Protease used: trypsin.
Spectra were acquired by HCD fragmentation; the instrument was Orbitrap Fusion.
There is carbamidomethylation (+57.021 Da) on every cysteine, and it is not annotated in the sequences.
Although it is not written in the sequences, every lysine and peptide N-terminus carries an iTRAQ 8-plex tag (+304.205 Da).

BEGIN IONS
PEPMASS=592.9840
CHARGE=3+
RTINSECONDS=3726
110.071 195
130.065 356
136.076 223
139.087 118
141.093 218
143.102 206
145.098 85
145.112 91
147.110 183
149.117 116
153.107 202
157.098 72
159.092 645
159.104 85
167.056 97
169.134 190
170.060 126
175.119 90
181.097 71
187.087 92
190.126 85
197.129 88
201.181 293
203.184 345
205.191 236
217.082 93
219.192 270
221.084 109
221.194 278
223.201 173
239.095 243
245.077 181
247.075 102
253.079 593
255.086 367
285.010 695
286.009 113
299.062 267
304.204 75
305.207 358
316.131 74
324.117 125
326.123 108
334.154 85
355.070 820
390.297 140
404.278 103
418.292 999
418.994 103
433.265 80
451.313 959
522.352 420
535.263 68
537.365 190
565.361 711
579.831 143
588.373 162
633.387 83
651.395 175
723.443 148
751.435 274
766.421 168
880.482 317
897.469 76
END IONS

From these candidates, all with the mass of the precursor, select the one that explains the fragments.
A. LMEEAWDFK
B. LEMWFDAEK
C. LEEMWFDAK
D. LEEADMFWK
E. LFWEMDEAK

The answer is E.

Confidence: 99%
Matched peaks:
mz,ion
451.313,y1
522.352,y2
651.395,y3
766.421,y4
897.469,y5
418.292,b1
565.361,b2
751.435,b3
880.482,b4
633.387,y3-H2O
390.297,a1
537.365,a2
723.443,a3
159.092,imm W